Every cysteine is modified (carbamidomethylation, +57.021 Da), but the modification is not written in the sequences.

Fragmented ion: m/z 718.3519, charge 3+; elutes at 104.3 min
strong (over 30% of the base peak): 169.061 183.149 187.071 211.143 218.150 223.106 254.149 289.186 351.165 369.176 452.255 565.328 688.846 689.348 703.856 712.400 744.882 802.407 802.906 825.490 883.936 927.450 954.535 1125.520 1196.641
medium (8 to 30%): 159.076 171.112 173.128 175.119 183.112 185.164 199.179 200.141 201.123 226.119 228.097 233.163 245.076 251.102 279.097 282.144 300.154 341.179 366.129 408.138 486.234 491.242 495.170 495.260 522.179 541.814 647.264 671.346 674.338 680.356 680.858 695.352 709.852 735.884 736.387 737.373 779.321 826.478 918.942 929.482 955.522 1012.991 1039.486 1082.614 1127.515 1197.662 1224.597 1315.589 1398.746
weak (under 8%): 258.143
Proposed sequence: EGISYDEYNKELFLYAAK - confident, 99%
Modifications: none | Elemental formula: C100H145N21O32 | Calculated monoisotopic mass: 2152.0365 Da | Precursor mass error: -1.2 ppm | Bond coverage: 14 of 17 | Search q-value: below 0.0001 | Measured neutral mass: 2152.034 Da
Peak labels: a2 (159.076); b2-H2O (169.061); int GI (171.112); b2 (187.071); y2-H2O (200.141); y2-NH3 (201.123); y2 (218.150); int SY-CO (223.106); int DE (245.076); int SY (251.102); int KE (258.143); int YD (279.097); b3-H2O (282.144); y3 (289.186); b3 (300.154); int SYD (366.129); b4-H2O (369.176); int YDE (408.138); y4 (452.255); int SYDE (495.170); int FLYA (495.260); int DEYN (522.179); y9(2+) (541.814); y5 (565.328); b6-H2O (647.264); y11(2+) (680.356); y11(2+)+i (680.858); y6 (712.400); y12-H2O(2+) (735.884); y12-NH3(2+) (736.387); y12(2+) (744.882); y13(2+) (802.407); y13(2+)+i (802.906); y7 (825.490); y14(2+) (883.936); y15-NH3(2+) (918.942); y15(2+) (927.450); y8 (954.535); y9 (1082.614)

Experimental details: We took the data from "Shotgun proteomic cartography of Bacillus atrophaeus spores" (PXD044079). The material is from Bacillus atrophaeus ATCC 9372. Sample conditions: strain: ATCC 9372; material: spores; extract: SDS-PAGE single band, trypsin digest. Protease: trypsin. Data acquired on Q Exactive HF.